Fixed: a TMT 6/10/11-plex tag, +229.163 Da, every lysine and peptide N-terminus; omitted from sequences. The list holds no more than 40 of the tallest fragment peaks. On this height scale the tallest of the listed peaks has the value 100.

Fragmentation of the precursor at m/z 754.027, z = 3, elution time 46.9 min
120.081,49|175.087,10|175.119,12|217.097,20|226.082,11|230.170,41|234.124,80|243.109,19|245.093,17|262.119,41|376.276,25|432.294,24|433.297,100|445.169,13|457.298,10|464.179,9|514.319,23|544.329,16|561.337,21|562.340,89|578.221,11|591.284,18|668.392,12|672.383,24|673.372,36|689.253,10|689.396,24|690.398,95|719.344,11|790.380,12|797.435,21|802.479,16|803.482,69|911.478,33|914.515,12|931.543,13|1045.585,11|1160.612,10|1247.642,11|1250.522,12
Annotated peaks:
y1 175.12
y5 591.28
y6 719.34
y7 790.38
y11 1250.52
b2 457.30
b3 514.32
b5 668.39
b6 797.44
b7 911.48
cleaved tag 230.17
Best match: LNGPGENVSEDEAQSSNQR (0.90)
Theoretical neutral mass: 2259.0566 Da
Matched intensity: 19%
Cleavages seen: 10 of 18
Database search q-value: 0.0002
From protein: La-related protein 1B (LARP1B, Q659C4)
Position in protein: 52-70
Organism: Homo sapiens
Neutral mass: 2259.059 Da
Residues the ladder does not order: L1-N2, P4-G5, S9-E12, S15-Q18

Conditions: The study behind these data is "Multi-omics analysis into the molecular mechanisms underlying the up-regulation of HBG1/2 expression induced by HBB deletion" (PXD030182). Sample source (organism): Homo sapiens. Conditions of this sample: strain: HUDEP2; material: cells; mixed conditions: wild type and HBB knockout. Proteins were digested with trypsin. Data were collected with HCD fragmentation on LTQ Orbitrap.